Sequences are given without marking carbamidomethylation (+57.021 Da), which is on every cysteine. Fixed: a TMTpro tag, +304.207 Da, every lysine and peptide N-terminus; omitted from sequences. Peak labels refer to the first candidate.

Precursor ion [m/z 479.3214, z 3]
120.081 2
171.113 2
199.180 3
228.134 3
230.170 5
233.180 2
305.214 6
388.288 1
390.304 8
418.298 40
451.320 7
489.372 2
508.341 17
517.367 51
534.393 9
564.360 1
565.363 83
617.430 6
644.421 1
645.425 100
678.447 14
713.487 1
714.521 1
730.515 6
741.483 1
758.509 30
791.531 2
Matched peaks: 171.113 int. IG, 228.134 int. VQ, 305.214 whole tag, 390.304 a1, 418.298 b1, 451.320 y1, 489.372 a2, 508.341 y2, 517.367 b2, 565.363 y3, 617.430 a3, 645.425 b3, 678.447 y4, 730.515 a4, 741.483 b4-NH3, 758.509 b4, 791.531 y5
Proposed peptides:
#1 IVQIIGGK	99%
Elemental formula: C54[13C]14H120N12[15N]4O16
Calculated monoisotopic mass: 1434.9419 Da
Mass error: +0.3 ppm
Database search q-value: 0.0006
Source protein: Synaptopodin-2 (SYNPO2, A0A9F2R280)
Organism: Python bivittatus

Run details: Source species: Python bivittatus. Sample details: material: heart ventricle tissue; mixed: pooled feeding timepoints (TMT multiplex). Enzymatic digestion was performed using trypsin. Acquisition instrument: Q Exactive HF-X. Charge deconvolution was applied to those fragments whose charge was readable.